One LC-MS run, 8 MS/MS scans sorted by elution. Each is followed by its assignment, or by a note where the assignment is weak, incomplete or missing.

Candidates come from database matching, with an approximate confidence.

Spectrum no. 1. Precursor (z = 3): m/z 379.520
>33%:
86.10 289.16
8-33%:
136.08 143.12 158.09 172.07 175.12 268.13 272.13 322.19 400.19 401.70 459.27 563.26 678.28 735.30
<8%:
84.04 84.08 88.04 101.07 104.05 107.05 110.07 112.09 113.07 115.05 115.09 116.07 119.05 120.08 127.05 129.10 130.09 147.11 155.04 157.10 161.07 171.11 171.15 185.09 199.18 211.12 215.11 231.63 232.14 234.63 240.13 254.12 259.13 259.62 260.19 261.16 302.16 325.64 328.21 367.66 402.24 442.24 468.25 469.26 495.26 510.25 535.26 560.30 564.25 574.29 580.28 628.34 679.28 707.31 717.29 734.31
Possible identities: unknown

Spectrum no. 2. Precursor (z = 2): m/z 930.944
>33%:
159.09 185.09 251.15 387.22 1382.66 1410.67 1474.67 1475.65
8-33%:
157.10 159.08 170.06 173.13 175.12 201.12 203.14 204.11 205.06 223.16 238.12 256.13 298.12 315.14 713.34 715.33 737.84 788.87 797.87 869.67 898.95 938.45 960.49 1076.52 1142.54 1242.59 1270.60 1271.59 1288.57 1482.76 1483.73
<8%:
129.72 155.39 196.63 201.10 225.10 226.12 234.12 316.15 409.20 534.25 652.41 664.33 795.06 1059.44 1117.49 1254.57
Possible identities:
#1 WQQGGRPQGFQGM[Oxidation]PSAL - confident
Elemental formula: C81H121N25O24S
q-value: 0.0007
Order not fixed by the main ion series: W1-Q2, Q3-R6, P7-Q8, G9-F10, P14-S15, A16-L17
Fragment assignments: {"159.09": "imm W", "203.14": "y2", "238.12": "PSA-H2O internal", "256.13": "PSA internal", "298.12": "b2-NH3", "315.14": "b2", "387.22": "y4", "534.25": "y5", "664.33": "b12(2+)", "713.34": "b6", "737.84": "b13(2+)", "938.45": "b8", "1142.54": "b10", "1270.60": "b11", "1474.67": "b13"}

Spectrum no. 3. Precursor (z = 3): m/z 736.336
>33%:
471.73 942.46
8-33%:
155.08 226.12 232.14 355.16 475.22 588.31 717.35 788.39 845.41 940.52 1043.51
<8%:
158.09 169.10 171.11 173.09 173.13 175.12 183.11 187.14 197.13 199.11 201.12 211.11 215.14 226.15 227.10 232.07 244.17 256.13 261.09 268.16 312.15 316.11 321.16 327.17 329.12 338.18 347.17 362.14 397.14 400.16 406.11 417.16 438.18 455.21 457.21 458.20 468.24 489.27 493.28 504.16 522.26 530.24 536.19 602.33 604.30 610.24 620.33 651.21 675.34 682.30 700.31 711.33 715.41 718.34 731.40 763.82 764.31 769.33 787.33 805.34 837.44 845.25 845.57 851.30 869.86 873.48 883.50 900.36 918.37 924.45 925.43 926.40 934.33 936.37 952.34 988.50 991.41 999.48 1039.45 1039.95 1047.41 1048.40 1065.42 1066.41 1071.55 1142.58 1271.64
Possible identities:
#1 ITAEDC[Propionamide]TMEVTPGAEIQDGR - leaning
Fragment assignments: {"155.08": "PG internal", "158.09": "y1-NH3", "171.11": "TP-CO internal", "173.09": "TA internal", "173.13": "VT-CO internal", "175.12": "y1", "183.11": "VT-H2O internal", "187.14": "a2", "197.13": "b2-H2O", "199.11": "TP internal", "201.12": "VT internal", "215.14": "b2", "226.12": "PGA internal", "232.14": "y2", "256.13": "TPG internal", "261.09": "ME internal", "268.16": "b3-H2O", "316.11": "AED internal", "327.17": "TPGA internal", "347.17": "y3", "355.16": "PGAE internal", "362.14": "TME internal", "417.16": "TAED internal", "457.21": "y4-H2O", "458.20": "y4-NH3", "471.73": "y9(2+)", "475.22": "y4", "522.26": "y10(2+)", "530.24": "b5", "588.31": "y5", "717.35": "y6", "787.33": "b7-H2O", "788.39": "y7", "805.34": "b7", "845.41": "y8", "918.37": "b8-H2O", "924.45": "y9-H2O", "925.43": "y9-NH3", "936.37": "b8", "942.46": "y9", "1043.51": "y10", "1047.41": "b9-H2O", "1065.42": "b9", "1142.58": "y11"}

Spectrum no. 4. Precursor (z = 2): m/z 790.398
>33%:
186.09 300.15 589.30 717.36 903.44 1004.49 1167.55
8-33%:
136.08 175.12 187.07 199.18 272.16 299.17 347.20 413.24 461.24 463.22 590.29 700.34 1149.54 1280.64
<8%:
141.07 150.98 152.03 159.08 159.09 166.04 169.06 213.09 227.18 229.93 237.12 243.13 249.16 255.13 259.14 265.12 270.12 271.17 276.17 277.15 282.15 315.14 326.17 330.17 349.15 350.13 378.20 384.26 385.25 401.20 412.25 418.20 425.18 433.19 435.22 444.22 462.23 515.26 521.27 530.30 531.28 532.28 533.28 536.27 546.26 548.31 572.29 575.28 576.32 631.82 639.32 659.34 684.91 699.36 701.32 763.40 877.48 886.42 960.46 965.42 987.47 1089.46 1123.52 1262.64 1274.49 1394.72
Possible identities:
#1 GQ[Deamidated]IIYTWQGANATR - leaning
Fragment assignments: {"136.08": "imm Y", "159.08": "a2", "159.09": "imm W", "169.06": "b2-H2O", "175.12": "y1", "186.09": "QG internal", "187.07": "b2", "199.18": "II-CO internal", "227.18": "II internal", "237.12": "YT-CO internal", "243.13": "Q[Deamidated]I internal", "249.16": "IY-CO internal", "259.14": "y2-NH3", "265.12": "YT internal", "272.16": "a3", "276.17": "y2", "277.15": "IY internal", "282.15": "b3-H2O", "300.15": "b3", "315.14": "WQ internal", "347.20": "y3", "378.20": "IYT internal", "385.25": "a4", "413.24": "b4", "444.22": "y4-NH3", "461.24": "y4", "515.26": "y5-NH3", "532.28": "y5", "575.28": "y10-H2O(2+)", "589.30": "y6", "631.82": "y11-H2O(2+)", "659.34": "b6-H2O", "699.36": "y7-H2O", "700.34": "y7-NH3", "717.36": "y7", "886.42": "y8-NH3", "903.44": "y8", "1004.49": "y9", "1149.54": "y10-H2O", "1167.55": "y10", "1280.64": "y11"}

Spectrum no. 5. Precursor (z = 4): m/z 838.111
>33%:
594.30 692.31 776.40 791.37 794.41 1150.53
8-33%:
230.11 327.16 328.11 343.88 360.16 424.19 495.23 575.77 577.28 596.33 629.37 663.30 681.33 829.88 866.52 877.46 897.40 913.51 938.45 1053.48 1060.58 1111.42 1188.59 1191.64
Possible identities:
#1 ASAGHAVSITQDDGGADDWETDPDFVN[Deamidated]DVSEK - fairly confident
Elemental formula: C140H205N37O59
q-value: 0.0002
Order not fixed by the main ion series: A1-A3, G4-H5, T10-D22, D28-K32
Fragment assignments: {"230.11": "b3", "328.11": "DPD internal", "360.16": "PDF internal", "424.19": "b5", "495.23": "b6", "575.77": "y10(2+)", "577.28": "y5", "594.30": "b7", "681.33": "b8", "692.31": "y6", "776.40": "b9-H2O", "791.37": "y7", "794.41": "b9", "877.46": "b10-H2O", "938.45": "y8", "1053.48": "y9", "1150.53": "y10"}

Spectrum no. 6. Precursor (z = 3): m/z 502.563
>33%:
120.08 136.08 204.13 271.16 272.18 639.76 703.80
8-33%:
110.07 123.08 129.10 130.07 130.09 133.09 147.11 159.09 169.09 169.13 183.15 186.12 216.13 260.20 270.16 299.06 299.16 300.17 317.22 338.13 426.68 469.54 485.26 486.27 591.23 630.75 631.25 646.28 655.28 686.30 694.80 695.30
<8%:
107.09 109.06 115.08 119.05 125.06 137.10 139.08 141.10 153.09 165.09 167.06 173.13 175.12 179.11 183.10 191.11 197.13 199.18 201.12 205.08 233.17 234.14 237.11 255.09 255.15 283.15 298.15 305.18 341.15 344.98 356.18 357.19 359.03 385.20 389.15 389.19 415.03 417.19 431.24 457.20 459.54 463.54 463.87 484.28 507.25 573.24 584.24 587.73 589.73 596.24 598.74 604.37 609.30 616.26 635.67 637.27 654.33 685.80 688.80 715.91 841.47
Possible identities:
#1 VPLNQFDFSWSK plus a calcium ion in place of two protons (+37.947 Da), site not determined - fairly confident
Fragment assignments: {"109.06": "y2-NH3(2+)", "120.08": "imm F", "129.10": "y1-H2O", "130.09": "y1-NH3", "147.11": "y1", "159.09": "imm W", "169.13": "a2", "197.13": "b2", "216.13": "y2-H2O", "234.14": "y2", "469.54": "y11(3+)", "507.25": "y4", "589.73": "y9-H2O(2+)", "598.74": "y9(2+)", "646.28": "y10-H2O(2+)", "654.33": "y5", "655.28": "y10(2+)", "694.80": "y11-H2O(2+)", "695.30": "y11-NH3(2+)", "703.80": "y11(2+)"}

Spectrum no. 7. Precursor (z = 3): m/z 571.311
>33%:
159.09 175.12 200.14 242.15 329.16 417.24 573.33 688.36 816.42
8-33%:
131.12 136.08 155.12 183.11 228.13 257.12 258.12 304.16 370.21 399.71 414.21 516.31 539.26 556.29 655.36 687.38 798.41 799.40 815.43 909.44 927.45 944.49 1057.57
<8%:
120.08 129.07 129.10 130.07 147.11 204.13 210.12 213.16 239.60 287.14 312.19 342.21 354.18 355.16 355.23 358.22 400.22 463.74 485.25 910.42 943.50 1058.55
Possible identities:
#1 NLWAAVLQQN[Deamidated]GVLER - confident
Elemental formula: C76H122N22O23
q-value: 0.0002
Order not fixed by the main ion series: N1-L2
Fragment assignments: {"159.09": "imm W", "175.12": "y1", "200.14": "a2", "210.12": "b2-H2O", "213.16": "VL internal", "228.13": "b2", "242.15": "LQ internal", "257.12": "QQ internal", "258.12": "WA internal", "287.14": "y2-NH3", "304.16": "y2", "329.16": "WAA internal", "355.23": "AAVL internal", "370.21": "LQQ internal", "399.71": "y7-H2O(2+)", "400.22": "y3-NH3", "414.21": "b3", "417.24": "y3", "463.74": "y8-H2O(2+)", "485.25": "b4", "516.31": "y4", "539.26": "b5-NH3", "556.29": "b5", "573.33": "y5", "655.36": "b6", "688.36": "y6", "798.41": "y7-H2O", "799.40": "y7-NH3", "816.42": "y7", "927.45": "y8-NH3", "944.49": "y8", "1057.57": "y9"}

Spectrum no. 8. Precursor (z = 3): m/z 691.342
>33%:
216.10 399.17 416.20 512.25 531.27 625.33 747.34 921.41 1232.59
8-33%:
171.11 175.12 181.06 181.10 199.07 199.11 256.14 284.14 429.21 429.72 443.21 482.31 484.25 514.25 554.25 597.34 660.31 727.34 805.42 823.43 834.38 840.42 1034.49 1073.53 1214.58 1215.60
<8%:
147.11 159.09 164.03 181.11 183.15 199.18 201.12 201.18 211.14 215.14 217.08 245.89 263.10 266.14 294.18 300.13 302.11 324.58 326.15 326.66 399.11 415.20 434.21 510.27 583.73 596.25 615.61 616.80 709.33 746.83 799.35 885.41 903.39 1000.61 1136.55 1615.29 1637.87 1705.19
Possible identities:
#1 SQPWDLLPTLSSSEPW[Oxidation]GR - leaning
Fragment assignments: {"159.09": "imm W", "171.11": "PT-CO internal", "175.12": "y1", "181.10": "PT-H2O internal", "183.15": "LP-CO internal", "199.07": "b2-NH3", "199.11": "PT internal", "201.12": "LS internal", "211.14": "LP internal", "215.14": "TL internal", "216.10": "b2", "217.08": "SE internal", "256.14": "PW-CO internal", "266.14": "y4(2+)", "284.14": "PW internal", "300.13": "PW[Oxidation] internal", "302.11": "WD internal", "399.17": "PWD internal", "415.20": "WDL internal", "416.20": "y3-H2O", "434.21": "y3", "512.25": "PWDL internal", "531.27": "y4", "596.25": "b5-H2O", "616.80": "y11(2+)", "625.33": "PWDLL internal", "660.31": "y5", "709.33": "b6-H2O", "727.34": "b6", "747.34": "y6", "834.38": "y7", "840.42": "b7", "903.39": "y8-H2O", "921.41": "y8", "1034.49": "y9", "1214.58": "y11-H2O", "1232.59": "y11"}

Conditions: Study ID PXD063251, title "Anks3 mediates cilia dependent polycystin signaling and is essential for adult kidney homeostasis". The specimen is from Mus musculus. The study asks how Anks3 mediates cilia-dependent polycystin signaling in the kidney. Anks3 was immunoprecipitated from primary kidney cell cultures of an inducible Pkd1 conditional mouse line, with (Pkd1 knockout) or without (wild type) in vitro doxycycline induction, three mice each. The Anks3 interactors and phosphorylation changes were compared by label-free proteomics. Anti-Anks3 immunoprecipitation with Protein G magnetic beads; SDS-PAGE, 75 kDa band excised, in-gel reduction, alkylation and trypsin digestion; nanoACQUITY C18 nanoLC, Orbitrap HCD MS/MS, label-free quantitation, triplicate injections. Sample details: strain: Pkd1 flox/flox; Pax8rtTA; TetOCre; material: primary kidney cell culture; extract: anti-Anks3 immunoprecipitate, 75 kDa gel band. The protein sample was treated with trypsin for digestion. The peptides were measured on Q Exactive Plus.